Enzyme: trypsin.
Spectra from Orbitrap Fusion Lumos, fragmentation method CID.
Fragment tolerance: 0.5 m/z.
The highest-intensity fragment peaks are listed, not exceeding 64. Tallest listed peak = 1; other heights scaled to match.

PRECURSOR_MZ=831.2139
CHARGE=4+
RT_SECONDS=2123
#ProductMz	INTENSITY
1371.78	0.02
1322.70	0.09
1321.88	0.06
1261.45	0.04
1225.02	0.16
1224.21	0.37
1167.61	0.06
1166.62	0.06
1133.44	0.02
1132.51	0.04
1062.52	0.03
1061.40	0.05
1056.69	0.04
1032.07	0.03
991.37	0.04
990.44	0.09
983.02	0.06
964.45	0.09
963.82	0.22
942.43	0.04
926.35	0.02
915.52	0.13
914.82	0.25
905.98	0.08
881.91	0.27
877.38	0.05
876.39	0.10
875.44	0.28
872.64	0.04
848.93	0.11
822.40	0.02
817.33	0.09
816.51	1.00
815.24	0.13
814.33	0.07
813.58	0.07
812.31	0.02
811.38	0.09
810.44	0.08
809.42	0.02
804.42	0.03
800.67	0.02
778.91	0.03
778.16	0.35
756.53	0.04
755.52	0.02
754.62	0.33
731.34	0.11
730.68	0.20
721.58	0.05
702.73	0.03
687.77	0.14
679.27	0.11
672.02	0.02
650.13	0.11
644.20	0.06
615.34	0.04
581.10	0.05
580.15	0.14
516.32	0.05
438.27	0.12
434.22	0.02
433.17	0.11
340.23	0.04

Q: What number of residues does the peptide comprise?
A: 27 residues in total.

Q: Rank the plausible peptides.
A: (tmt)-VTDRNITLSLVANPSHLEAADPVVM(ox)GK(tmt) (confidence 99%)

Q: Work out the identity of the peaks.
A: 340.23 y(4)++; 433.17 y(2); 434.22 y(2) isotope; 438.27 y(6)++; 580.15 y(3); 581.10 y(3) isotope; 615.34 b(9)++; 650.13 b(16)+++; 679.27 y(4); 687.77 y(11)++ or b(17)+++; 730.68 b(18)+++; 754.62 b(19)+++; 778.16 b(20)+++ or y(5); 815.24 b(5); 816.51 b(21)+++; 848.93 y(14)++ or b(22)+++; 875.44 y(6); 876.39 y(6) isotope; 881.91 b(23)+++; 914.82 b(24)+++; 963.82 b(25)+++; 990.44 y(7); 991.37 y(7) isotope; 1061.40 y(8); 1062.52 y(8) isotope; 1132.51 y(9); 1133.44 y(9) isotope; 1166.62 b(20)++; 1224.21 b(21)++; 1261.45 y(10); 1322.70 b(23)++; 1371.78 b(24)++

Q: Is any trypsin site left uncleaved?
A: Yes, 1; the enzyme did not cut after R4.

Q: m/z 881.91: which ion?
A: The identity of the m/z 881.91 peak is b(23)+++: the first 23 residues (VTDRNITLSLVANPSHLEAADPV), charge 3+.